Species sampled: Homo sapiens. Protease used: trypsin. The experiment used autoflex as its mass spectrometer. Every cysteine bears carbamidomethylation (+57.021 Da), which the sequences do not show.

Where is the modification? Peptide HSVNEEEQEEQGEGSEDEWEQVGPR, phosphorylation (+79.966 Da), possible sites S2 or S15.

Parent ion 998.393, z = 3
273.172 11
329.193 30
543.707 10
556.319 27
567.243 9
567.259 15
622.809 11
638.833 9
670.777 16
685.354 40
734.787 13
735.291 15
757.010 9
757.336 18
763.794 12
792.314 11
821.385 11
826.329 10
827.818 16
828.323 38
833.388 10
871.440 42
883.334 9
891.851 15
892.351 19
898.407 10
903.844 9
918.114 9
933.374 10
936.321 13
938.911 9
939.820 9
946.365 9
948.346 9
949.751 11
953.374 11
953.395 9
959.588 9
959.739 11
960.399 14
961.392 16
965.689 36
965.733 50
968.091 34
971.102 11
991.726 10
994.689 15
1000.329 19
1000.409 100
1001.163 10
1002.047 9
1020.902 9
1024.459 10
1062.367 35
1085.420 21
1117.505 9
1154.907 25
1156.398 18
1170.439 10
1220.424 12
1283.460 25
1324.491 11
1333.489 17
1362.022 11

b_5 at 567.259, y_14 2+ at 827.818 and y_15 2+ at 891.851 can be matched with the modification on S15, but not with it on S2. The peptide is HSVNEEEQEEQGEGS[Phospho]EDEWEQVGPR, with the modification on S15.

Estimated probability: 0.98
Explained peaks: [(329.193, "y_3"), (556.319, "y_5"), (567.259, "b_5"), (685.354, "y_6"), (734.787, "y_12 2+"), (735.291, "y_12 2+ iso1"), (826.329, "b_15-H3PO4 2+"), (827.818, "y_14 2+"), (871.440, "y_7"), (883.334, "y_15-NH3 2+"), (891.851, "y_15 2+"), (892.351, "y_15 2+ iso1"), (948.346, "b_17-H3PO4 2+"), (953.395, "b_8"), (965.733, "precursor-H3PO4 3+"), (1020.902, "y_17 2+"), (1154.907, "b_19 2+"), (1170.439, "b_20-H3PO4 2+"), (1283.460, "b_21 2+"), (1324.491, "b_22-NH3 2+")]